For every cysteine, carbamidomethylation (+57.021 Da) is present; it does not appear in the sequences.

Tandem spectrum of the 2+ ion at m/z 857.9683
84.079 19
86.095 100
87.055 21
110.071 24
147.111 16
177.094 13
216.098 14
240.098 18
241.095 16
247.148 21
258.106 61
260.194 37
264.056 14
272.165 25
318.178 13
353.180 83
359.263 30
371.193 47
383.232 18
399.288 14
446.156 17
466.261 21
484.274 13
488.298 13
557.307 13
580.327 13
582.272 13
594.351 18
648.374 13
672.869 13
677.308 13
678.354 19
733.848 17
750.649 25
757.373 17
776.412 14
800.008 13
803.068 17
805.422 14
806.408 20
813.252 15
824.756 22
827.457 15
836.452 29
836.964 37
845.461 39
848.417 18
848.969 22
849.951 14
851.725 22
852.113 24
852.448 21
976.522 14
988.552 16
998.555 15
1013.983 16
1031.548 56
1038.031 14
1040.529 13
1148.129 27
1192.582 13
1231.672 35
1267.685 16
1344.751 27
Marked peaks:
- 84.079: K-NH3 immonium
- 86.095: L/I immonium
- 147.111: y1
- 240.098: b2-H2O
- 258.106: b2
- 260.194: y2
- 353.180: b3-H2O
- 359.263: y3
- 371.193: b3
- 466.261: b4-H2O
- 484.274: b4
- 488.298: y4
- 672.869: y11 2+
- 776.412: b13-NH3 2+
- 827.457: y7-H2O
- 845.461: y7
- 848.969: p-H2O 2+
- 852.448: b7-H2O
- 1031.548: y8
- 1231.672: y10
- 1344.751: y11
Candidates, best first:
1. EQILSIWDK(+43.01)AEVIK (confidence 90%)
PTMs: carbamylation on K9
Formula: C78H127N19O24
Monoisotopic mass: 1713.9301 Da
Backbone bonds with an ion: 9 of 13
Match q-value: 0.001
Protein: fructokinase (L484_003616, W9RP12)
Neutral mass: 1713.922 Da
Order not fixed by the main ion series: E1-Q2, S5-I6, D8-A10

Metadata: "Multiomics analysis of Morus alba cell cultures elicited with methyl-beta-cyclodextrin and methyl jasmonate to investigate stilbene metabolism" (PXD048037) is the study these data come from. The sample was prepared from Morus alba. Experimental condition: material: suspension culture cells; extract: total protein, phenol extraction, tryptic digest. Enzyme used for proteolysis: trypsin. The peptide ions were fragmented by CID; the mass spectrometer was 6550 iFunnel Q-TOF LC/MS.